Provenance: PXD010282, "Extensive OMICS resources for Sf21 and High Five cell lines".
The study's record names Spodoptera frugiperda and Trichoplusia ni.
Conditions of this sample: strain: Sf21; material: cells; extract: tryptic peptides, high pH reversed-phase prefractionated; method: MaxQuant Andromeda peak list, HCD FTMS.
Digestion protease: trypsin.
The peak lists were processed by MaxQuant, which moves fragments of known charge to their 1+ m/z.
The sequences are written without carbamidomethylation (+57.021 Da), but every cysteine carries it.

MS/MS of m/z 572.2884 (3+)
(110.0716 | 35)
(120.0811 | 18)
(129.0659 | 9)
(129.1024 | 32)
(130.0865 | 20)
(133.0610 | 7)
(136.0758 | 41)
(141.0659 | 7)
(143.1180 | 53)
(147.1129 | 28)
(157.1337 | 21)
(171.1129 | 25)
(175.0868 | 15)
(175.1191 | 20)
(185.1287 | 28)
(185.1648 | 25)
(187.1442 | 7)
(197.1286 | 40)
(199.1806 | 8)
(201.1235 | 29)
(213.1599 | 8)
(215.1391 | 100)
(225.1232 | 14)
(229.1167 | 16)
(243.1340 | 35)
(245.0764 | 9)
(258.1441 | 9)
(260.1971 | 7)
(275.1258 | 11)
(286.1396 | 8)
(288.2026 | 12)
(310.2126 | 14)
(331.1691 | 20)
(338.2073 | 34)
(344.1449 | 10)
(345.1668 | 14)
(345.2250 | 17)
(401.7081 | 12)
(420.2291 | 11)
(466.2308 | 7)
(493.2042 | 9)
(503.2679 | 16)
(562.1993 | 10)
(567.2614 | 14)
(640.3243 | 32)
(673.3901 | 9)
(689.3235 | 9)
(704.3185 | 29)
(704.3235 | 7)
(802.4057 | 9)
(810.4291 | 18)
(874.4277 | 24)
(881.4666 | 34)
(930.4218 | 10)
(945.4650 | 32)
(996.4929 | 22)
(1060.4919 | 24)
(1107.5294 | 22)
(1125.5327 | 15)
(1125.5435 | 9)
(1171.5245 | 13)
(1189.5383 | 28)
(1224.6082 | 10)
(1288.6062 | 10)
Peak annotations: 147.1129 -> y1 +K, 260.1971 -> y2 +L, 420.2291 -> y3 +C, 567.2614 -> y4 +M(ox), 704.3235 -> y5 +H, 874.4277 -> y7 +GI, 945.4650 -> y8 +A, 1060.4919 -> y9 +D, 1189.5383 -> y10 +E, 1288.6062 -> y11 +V, 243.1340 -> b2 +EL, 129.1024 -> y1-H2O, 130.0865 -> y1-NH3, 503.2679 -> y4-CH4SO, 640.3243 -> y5-CH4SO, 810.4291 -> y7-CH4SO, 881.4666 -> y8-CH4SO, 996.4929 -> y9-CH4SO, 1125.5327 -> y10-CH4SO, 1171.5245 -> y10-H2O, 1224.6082 -> y11-CH4SO, 225.1232 -> b2-H2O, 338.2073 -> b3-H2O, 215.1391 -> a2, 344.1449 -> VED internal, 110.0716 -> imm H
Assignment: ELLAVEDAGIHM(ox)CLK
Confidence: very strong, 99%
Modifications: oxidation on M12
Theoretical neutral mass: 1713.8430 Da
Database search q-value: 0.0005
Observed mass: 1713.843 Da
Residues whose order the peaks leave open: E1-L2, L3-A4, G9-I10